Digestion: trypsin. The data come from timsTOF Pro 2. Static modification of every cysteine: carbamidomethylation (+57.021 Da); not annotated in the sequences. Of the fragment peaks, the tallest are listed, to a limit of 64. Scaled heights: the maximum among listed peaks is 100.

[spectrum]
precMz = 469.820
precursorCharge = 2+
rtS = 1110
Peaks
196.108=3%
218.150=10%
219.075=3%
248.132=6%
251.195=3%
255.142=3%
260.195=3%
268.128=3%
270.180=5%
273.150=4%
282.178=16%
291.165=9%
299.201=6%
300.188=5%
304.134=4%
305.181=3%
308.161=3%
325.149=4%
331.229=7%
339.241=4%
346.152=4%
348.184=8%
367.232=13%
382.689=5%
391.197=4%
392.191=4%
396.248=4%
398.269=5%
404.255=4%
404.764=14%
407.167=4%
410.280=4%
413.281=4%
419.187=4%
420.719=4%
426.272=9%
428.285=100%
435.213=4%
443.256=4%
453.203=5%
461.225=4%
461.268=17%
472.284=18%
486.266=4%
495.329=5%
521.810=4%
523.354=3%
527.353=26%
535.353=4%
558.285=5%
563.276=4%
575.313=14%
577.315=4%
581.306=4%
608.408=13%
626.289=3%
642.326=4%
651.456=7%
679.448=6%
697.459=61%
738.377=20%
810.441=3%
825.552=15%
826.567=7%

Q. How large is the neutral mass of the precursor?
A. Neutral mass = 2 × (m/z − 1.00728) = 937.625 Da.

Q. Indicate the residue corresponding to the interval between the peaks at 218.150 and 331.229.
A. The spacing comes out at 113.079. That corresponds to leucine or isoleucine (L/I), residue mass 113.084.

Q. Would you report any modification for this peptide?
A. No modifications to list.

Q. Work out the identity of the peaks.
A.
- y2, 218.150
- y3, 331.229
- y4, 428.285
- y5, 527.353
- y7, 697.459
- y8, 825.552
- y8++, 413.281
- b6, 608.408
- y8-NH3++, 404.764
- b3-NH3, 282.178
- internal GIV, 270.180
- internal GIVP, 367.232

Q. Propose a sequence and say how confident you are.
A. LKGIVPLAK, 99%
Probably co-isolated: SLYNLGGSK, charge 2, m/z 469.75; its peaks: y3 291.165, y4 348.184, y5 461.268, y6 575.313, y7 738.377